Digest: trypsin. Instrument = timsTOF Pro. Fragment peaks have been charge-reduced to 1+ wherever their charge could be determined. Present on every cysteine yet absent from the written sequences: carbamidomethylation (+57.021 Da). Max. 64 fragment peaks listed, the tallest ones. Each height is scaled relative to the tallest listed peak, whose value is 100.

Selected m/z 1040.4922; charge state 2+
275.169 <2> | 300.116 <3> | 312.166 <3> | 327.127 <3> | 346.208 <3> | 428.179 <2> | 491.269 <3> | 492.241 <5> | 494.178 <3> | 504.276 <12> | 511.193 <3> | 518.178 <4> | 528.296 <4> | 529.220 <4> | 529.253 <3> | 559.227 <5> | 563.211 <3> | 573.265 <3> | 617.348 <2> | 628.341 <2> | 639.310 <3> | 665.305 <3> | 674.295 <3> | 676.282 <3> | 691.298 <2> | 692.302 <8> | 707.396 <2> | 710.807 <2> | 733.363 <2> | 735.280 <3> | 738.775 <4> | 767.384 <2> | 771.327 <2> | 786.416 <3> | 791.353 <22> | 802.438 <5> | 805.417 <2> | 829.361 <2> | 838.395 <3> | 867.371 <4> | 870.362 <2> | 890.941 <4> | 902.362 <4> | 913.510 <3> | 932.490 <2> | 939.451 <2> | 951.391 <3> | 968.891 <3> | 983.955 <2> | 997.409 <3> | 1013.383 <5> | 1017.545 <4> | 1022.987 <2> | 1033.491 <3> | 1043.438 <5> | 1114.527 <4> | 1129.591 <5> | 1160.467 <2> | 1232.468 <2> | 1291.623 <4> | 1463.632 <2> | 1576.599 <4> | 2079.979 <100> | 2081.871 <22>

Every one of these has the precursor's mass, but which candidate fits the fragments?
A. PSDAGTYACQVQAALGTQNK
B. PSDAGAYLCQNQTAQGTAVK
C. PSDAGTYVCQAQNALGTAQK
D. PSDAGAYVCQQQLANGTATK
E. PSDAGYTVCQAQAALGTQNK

The answer is C. Matched b and y ions by option: 6 for A, 4 for B, 13 for C, 3 for D and 8 for E.

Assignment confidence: almost certain
Ion assignments:
275.169 → y2
300.116 → b3
346.208 → y3
428.179 → b5
504.276 → y5
529.220 → b6
692.302 → b7
767.384 → y14-H2O^2+
791.353 → b8
802.438 → y8
890.941 → y17^2+
939.451 → y18-H2O^2+
951.391 → b9
1129.591 → y11
1463.632 → b14
2079.979 → precursor